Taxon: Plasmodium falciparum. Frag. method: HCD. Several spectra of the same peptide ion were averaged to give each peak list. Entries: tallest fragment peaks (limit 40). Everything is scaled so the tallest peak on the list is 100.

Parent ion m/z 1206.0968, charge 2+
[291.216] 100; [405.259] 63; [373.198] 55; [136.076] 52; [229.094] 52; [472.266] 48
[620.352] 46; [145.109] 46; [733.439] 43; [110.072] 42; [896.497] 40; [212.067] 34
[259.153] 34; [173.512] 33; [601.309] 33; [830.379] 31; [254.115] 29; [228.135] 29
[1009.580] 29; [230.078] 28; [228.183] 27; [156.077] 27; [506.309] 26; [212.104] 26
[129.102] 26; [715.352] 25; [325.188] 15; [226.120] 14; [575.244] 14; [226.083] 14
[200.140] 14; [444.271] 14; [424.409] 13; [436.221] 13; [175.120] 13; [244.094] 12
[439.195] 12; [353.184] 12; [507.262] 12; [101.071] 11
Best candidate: (itraq4)-NNVENDNMNNVLYLNTNK(itraq4) (0.99)
Molecular formula: C95[13C]6H163N29[15N]2O35S | Calculated monoisotopic mass: 2410.1791 Da | Share of listed intensity explained: 69% | Backbone bonds with an ion: 13 of 17 | Order taken from the database: N7-V11
Ions assigned: 291.216 -> y1, 405.259 -> y2, 506.309 -> y3, 620.352 -> y4, 733.439 -> y5, 896.497 -> y6, 1009.580 -> y7, 259.153 -> b1, 373.198 -> b2, 472.266 -> b3, 601.309 -> b4, 715.352 -> b5, 830.379 -> b6, 444.271 -> a3, 200.140 -> int(LN-CO), 226.083 -> int(EN-H2O), 228.135 -> int(LN), 229.094 -> int(NN), 230.078 -> int(ND), 244.094 -> int(EN), 136.076 -> Imm-Y, 145.109 -> tag ion